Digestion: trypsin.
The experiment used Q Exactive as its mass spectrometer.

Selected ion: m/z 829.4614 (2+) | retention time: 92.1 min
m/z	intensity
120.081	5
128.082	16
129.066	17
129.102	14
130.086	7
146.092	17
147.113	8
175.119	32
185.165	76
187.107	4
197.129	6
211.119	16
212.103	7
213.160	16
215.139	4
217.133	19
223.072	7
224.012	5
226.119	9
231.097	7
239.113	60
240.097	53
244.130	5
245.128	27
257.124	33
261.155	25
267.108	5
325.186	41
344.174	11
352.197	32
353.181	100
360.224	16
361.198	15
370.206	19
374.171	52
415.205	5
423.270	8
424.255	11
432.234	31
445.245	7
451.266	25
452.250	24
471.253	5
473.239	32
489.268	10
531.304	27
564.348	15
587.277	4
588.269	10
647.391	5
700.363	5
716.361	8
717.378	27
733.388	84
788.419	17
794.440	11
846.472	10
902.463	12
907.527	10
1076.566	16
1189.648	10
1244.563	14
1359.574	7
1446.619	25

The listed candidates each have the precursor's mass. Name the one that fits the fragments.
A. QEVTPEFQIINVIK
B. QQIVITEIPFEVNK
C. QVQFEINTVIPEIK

QQIVITEIPFEVNK (B). b and y ions matched in the spectrum: 1 for A, 10 for B and 1 for C.

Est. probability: 99%
Annotated peaks:
147.113  y1
261.155  y2
360.224  y3
489.268  y4
733.388  y6
846.472  y7
1076.566  y9
1189.648  y10
257.124  b2
370.206  b3
129.102  y1-H2O
130.086  y1-NH3
244.130  y2-NH3
471.253  y4-H2O
716.361  y6-NH3
239.113  b2-H2O
240.097  b2-NH3
352.197  b3-H2O
353.181  b3-NH3
451.266  b4-H2O
452.250  b4-NH3
564.348  b5-H2O
794.440  b7-H2O
907.527  b8-H2O
185.165  IV-CO internal
197.129  IT-H2O internal
213.160  IV internal
215.139  IT internal
217.133  PF-CO internal
231.097  TE internal
245.128  PF internal
374.171  PFE internal
473.239  PFEV internal
120.081  imm F